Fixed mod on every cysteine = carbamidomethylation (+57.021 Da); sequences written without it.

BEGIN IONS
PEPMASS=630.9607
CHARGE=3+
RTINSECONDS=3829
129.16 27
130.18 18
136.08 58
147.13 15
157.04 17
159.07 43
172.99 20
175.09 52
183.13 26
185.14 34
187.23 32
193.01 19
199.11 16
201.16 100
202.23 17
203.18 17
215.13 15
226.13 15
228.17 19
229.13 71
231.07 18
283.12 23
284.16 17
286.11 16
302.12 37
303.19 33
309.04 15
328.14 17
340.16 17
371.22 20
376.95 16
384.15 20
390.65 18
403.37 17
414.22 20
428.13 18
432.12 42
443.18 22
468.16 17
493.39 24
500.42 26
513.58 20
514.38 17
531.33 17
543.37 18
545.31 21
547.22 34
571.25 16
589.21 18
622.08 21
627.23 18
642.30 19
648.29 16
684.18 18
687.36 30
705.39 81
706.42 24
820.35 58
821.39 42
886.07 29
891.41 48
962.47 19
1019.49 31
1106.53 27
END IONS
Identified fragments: 175.09 [y(1)], 303.19 [y(2)], 432.12 [y(3)], 547.22 [y(4)], 648.29 [y(5)], 705.39 [y(6)], 820.35 [y(7)], 891.41 [y(8)], 962.47 [y(9)], 1019.49 [y(10)], 1106.53 [y(11)], 589.21 [y(12)++], 229.13 [b(2)], 443.18 [b(4)], 414.22 [y(3)-H2O], 687.36 [y(6)-H2O], 201.16 [a(2)], 706.42 [y(6) isotope]
Peptide: DLITEAAASGAADGTDEQR
Certainty: secure, 99%
Mods: none; Mass error: -0.0 ppm; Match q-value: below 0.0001; Source protein: PgPepO oligopeptidase Metallo peptidase MEROPS family M13 (MSMEI_0227, I7FCS2); Protein positions: 70-88; Taxon: Mycolicibacterium smegmatis; Measured neutral mass: 1889.860 Da

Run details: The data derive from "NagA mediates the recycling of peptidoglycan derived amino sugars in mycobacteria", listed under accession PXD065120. Origin (species): Mycolicibacterium smegmatis. Sample conditions: material: whole cells; medium: Middlebrook 7H9; time: mid-exponential phase (OD600 0.8); genotype: nagA deletion mutant. enzyme=trypsin. The experiment used Orbitrap Fusion as its mass spectrometer. Fragment tolerance: 0.5 m/z.